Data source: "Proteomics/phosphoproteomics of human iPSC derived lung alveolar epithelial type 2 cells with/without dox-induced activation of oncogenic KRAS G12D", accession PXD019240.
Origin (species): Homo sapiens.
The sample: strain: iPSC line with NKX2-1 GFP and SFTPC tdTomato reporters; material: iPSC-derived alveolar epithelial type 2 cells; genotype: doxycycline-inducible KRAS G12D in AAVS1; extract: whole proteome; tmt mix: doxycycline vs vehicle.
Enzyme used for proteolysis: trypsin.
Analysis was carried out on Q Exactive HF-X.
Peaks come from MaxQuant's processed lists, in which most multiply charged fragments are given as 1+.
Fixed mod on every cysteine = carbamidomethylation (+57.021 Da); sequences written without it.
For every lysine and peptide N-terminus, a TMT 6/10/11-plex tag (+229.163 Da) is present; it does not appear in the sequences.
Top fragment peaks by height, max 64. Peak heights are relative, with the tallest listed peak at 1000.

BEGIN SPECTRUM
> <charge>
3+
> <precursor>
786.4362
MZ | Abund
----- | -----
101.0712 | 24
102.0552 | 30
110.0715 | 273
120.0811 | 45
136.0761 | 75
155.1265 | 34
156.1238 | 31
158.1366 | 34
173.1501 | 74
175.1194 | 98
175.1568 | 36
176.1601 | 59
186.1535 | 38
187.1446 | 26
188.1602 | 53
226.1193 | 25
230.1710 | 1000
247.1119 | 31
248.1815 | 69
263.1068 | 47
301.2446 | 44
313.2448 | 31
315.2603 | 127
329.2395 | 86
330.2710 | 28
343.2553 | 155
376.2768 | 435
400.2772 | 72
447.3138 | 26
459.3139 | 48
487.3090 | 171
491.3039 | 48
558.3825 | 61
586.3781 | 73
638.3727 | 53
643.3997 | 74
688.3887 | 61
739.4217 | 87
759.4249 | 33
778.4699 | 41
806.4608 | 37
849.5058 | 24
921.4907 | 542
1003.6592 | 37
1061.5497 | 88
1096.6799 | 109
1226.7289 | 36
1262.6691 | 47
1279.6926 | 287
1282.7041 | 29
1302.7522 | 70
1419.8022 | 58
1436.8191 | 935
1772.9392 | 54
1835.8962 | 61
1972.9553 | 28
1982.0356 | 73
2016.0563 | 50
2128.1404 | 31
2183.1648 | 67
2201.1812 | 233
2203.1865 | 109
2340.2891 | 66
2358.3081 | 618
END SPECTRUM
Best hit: LGSVGYDPNEKTFDK
Confidence: near certain
Elemental formula: C98[13C]12H172N21[15N]3O32
Theoretical neutral mass: 2356.2883 Da
Precursor mass error: -0.7 ppm
Share of listed intensity explained: 58%
Bond coverage: 12 of 14
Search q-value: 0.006
Observed mass: 2356.287 Da
Peptide ends: one end was not made by the enzyme
Matched peaks: immonium E at 102.06, immonium F at 120.08, immonium Y at 136.08, intact tag at 230.17, a1 at 315.26, b1 at 343.26, y1 at 376.28, b2 at 400.28, a3 at 459.31, b3 at 487.31, y2 at 491.30, a4 at 558.38, b4 at 586.38, y3 at 638.37, b5 at 643.40, y4 at 739.42, a6 at 778.47, b6 at 806.46, b7 at 921.49, y5 at 1096.68, y8-17 at 1419.80, y8 at 1436.82, b14 at 1982.04